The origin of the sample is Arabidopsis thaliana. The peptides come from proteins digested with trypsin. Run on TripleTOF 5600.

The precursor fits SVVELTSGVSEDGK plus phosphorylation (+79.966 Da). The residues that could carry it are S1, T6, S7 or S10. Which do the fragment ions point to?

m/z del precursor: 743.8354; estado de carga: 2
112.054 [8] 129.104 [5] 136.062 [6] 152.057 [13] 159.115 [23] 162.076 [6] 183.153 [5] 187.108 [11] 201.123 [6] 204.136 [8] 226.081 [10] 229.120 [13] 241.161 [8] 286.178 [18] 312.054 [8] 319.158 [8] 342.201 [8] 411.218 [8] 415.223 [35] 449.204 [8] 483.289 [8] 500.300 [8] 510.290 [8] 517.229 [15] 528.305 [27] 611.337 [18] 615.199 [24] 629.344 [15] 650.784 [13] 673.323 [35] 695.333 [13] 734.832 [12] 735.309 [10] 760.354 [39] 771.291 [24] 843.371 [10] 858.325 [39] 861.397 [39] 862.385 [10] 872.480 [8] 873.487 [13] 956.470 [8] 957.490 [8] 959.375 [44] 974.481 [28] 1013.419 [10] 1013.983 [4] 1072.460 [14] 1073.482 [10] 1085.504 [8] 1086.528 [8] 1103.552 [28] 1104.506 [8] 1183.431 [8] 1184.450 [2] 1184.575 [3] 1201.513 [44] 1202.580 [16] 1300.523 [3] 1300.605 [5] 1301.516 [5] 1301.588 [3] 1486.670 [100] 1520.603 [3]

The modification is placed on S10, which gives SVVELTSGVS(+79.97)EDGK. Modification at S10 explains y5+ at 615.199, y7+ at 771.291 and b9+ at 872.480; modification at S7 does not. Evidence: y5+ at 615.199, y7+ at 771.291 and y8+ at 858.325. Fits S10. Does not fit T6. S10 fits y8+ at 858.325, y9+ at 959.375 and y11+ at 1201.513; the alternative, S1, fails to.

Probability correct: 99%
Assigned peaks:
mz,ion
129.10,y1-H2O+
159.12,a2+
187.11,b2+
201.12,internal VE-CO
204.14,y2+
229.12,internal VE
286.18,b3+
319.16,y3+
342.20,internal VEL
415.22,b4+
510.29,b5-H2O+
517.23,y5-H3PO4+
528.31,b5+
611.34,b6-H2O+
615.20,y5+
629.34,b6+
650.78,y12++
673.32,y7-H3PO4+
734.83,parent-H2O++
760.35,y8-H3PO4+
771.29,y7+
858.33,y8+
861.40,y9-H3PO4+
872.48,b9+
959.38,y9+
974.48,y10-H3PO4+
1072.46,y10+
1184.45,y11-NH3+
1201.51,y11+
1202.58,y12-H3PO4+
1486.67,parent+